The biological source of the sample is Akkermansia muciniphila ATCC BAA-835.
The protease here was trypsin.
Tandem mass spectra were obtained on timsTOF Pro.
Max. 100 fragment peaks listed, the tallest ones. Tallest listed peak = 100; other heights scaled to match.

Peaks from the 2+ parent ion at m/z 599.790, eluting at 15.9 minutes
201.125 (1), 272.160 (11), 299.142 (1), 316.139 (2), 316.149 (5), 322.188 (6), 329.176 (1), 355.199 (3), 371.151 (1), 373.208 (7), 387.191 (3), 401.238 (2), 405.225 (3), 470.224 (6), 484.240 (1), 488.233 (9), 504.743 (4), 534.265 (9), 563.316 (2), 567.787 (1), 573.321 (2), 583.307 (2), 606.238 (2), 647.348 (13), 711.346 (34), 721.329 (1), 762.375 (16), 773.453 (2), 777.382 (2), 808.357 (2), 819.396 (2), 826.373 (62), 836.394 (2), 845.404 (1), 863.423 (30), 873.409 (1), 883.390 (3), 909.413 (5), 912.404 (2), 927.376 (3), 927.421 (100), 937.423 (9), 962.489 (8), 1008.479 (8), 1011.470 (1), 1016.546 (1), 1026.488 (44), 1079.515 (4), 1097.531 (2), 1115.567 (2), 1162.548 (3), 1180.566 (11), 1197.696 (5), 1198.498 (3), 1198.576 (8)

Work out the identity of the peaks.
322.188  y2 +FR
711.346  y5 +IEM[+15.9949]
826.373  y6 +D
927.421  y7 +T
1026.488  y8 +V
1097.531  y9 +A
272.160  b3 +TAV
373.208  b4 +T
488.233  b5 +D
405.225  y3-CH4SO
534.265  y4-CH4SO
647.348  y5-CH4SO
762.375  y6-CH4SO
808.357  y6-H2O
863.423  y7-CH4SO
909.413  y7-H2O
962.489  y8-CH4SO
1008.479  y8-H2O
504.743  y8-H2O++
1079.515  y9-H2O
355.199  b4-H2O
470.224  b5-H2O
583.307  b6-H2O
567.787  precursor-CH4SO++
1198.576  precursor
316.149  internal-VTD

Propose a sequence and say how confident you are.
1. TAVTDIEM[+15.9949]FR (confidence 0.99)

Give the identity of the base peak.
The peak at m/z 927.421 is y7: the last 7 residues (TDIEMFR), charge 1+.

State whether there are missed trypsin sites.
There are none.